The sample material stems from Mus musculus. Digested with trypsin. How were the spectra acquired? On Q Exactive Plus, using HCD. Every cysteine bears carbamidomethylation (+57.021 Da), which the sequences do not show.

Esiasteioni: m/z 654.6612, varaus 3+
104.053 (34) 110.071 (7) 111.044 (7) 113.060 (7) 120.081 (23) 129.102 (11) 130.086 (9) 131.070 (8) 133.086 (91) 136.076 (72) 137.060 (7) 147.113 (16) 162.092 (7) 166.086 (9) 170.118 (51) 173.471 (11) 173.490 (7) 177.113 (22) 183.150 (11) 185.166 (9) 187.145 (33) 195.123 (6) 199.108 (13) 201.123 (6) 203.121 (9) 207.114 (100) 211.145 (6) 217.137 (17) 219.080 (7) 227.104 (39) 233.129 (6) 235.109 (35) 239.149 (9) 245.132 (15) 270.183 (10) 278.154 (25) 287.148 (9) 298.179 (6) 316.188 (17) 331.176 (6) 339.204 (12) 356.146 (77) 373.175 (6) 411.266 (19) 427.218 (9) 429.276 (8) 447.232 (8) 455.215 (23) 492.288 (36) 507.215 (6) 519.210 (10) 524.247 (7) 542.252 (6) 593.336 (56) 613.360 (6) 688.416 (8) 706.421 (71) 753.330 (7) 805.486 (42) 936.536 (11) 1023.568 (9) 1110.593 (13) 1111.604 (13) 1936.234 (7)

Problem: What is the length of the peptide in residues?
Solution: 16 residues.

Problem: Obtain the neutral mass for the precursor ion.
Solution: The m/z less the proton mass (1.00728), all multiplied by 3, is 1960.962 Da.

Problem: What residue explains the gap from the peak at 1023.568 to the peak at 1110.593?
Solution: That is a gap of 87.025, so it matches serine (S) (residue mass 87.032).

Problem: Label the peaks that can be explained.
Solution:
147.113,y1 +K
278.154,y2 +M
492.288,y3 +K[+86.0368]
593.336,y4 +T
706.421,y5 +L
805.486,y6 +V
936.536,y7 +M
1023.568,y8 +S
1110.593,y9 +S
235.109,b2 +SF
129.102,y1-H2O
130.086,y1-NH3
688.416,y5-H2O
207.114,a2
199.108,int PE-CO
219.080,int SM
227.104,int PE
298.179,int TK[+86.0368]-H2O
316.188,int TK[+86.0368]
356.146,int PEE
429.276,int LTK[+86.0368]
447.232,int TK[+86.0368]M
455.215,int PEEV
519.210,int YPEE
104.053,Imm-M
120.081,Imm-F
136.076,Imm-Y
1111.604,y9 iso1

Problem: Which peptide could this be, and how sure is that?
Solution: SFYPEEVSSMVLTK[+86.0368]MK
Confidence in the match: 0.90

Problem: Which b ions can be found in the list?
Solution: b2.

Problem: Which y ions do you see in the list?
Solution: y1, y2, y3, y4, y5, y6, y7, y8 and y9.

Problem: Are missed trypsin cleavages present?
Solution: No, none.